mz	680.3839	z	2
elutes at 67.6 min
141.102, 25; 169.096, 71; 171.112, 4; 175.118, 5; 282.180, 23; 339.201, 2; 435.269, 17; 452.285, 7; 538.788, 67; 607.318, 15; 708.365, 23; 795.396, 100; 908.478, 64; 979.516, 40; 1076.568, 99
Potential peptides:
* LGIPAISTGDIFR (confident, 99%)
Modified residues: none; Theoretical neutral mass: 1358.7558 Da; Error: -1.9 ppm; Bond coverage: 9 of 12; Stretches of unproven order: L1-G2, G9-D10, I11-F12
Peak labels: 175.118 (y1) | 435.269 (y3) | 607.318 (y5) | 708.365 (y6) | 795.396 (y7) | 908.478 (y8) | 979.516 (y9) | 1076.568 (y10) | 538.788 (y10^2) | 171.112 (b2) | 452.285 (b5) | 141.102 (int(PA-28)) | 169.096 (int(PA)) | 282.180 (int(IPA)) | 339.201 (int(GIPA))

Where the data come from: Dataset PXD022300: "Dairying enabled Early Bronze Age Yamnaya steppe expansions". Conditions of this sample: organism: Homo sapiens; material: dental calculus (ancient). Digestion of the proteins employed trypsin. Instrument = Q Exactive HF.